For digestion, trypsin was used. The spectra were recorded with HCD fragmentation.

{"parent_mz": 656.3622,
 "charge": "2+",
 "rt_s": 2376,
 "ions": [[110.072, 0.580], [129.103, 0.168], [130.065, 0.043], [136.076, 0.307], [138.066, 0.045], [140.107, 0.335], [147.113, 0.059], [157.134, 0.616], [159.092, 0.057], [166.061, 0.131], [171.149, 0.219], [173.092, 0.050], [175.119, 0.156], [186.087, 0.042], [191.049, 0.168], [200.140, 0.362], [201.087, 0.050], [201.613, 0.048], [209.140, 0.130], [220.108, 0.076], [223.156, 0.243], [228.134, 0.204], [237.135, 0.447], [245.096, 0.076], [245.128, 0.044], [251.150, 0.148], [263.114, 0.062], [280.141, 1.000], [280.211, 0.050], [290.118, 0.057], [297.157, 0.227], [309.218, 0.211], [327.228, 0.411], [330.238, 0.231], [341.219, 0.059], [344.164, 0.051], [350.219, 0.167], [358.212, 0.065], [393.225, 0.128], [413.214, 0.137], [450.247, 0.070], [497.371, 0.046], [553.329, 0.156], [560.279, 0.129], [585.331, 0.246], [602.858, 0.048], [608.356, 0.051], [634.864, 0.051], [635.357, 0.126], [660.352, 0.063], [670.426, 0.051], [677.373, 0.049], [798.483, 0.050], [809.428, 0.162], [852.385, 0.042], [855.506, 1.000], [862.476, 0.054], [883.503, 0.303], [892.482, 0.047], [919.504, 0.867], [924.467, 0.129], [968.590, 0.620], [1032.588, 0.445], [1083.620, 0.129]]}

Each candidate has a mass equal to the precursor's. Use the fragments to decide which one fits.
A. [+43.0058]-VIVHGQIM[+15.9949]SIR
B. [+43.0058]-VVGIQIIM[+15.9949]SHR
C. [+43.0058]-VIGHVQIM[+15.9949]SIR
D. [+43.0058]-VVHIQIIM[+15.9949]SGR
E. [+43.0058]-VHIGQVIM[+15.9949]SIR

E fits best.

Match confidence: 85%
Peak assignments: y(1) (175.119); y(5) (635.357); y(7) (862.476); y(8) (919.504); y(9) (1032.588); y(10)^2 (585.331); b(2) (280.141); b(3) (393.225); b(4) (450.247); b(6) (677.373); y(3)-NH3 (358.212); y(6)-CH4SO (670.426); y(7)-CH4SO (798.483); y(8)-CH4SO (855.506); y(9)-CH4SO (968.590); y(10)-CH4SO^2 (553.329); b(6)-NH3 (660.352); internal-QVI (341.219); H immonium (110.072)